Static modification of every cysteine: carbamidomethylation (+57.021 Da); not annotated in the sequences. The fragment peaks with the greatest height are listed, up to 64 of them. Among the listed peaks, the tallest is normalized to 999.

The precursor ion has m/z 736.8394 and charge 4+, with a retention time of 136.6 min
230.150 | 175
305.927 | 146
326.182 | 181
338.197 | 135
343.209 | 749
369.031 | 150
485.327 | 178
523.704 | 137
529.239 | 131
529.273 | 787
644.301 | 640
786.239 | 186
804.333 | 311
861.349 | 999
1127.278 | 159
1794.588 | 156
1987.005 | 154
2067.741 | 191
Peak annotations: 343.209 = y3, 529.273 = y5, 644.301 = y6, 804.333 = y7, 861.349 = y8, 230.150 = b2, 326.182 = y3-NH3
Likeliest peptide: TKPVSYLFDMTHLSNYWGCDGEPAR
Posterior probability: 0.90
Elemental formula: C131H190N34O40S2
Calculated monoisotopic mass: 2943.3320 Da
Protein: Alanine--glyoxylate aminotransferase (AGXT, A0A671UVS9)
Residues: 331-355
Taxon: Sparus aurata
Order not fixed by the main ion series: T1-K2, P3-W17, G21-E22, P23-R25

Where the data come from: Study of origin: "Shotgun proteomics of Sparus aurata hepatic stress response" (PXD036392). Sample origin: Sparus aurata. The sample was digested using trypsin. Acquired on Q Exactive.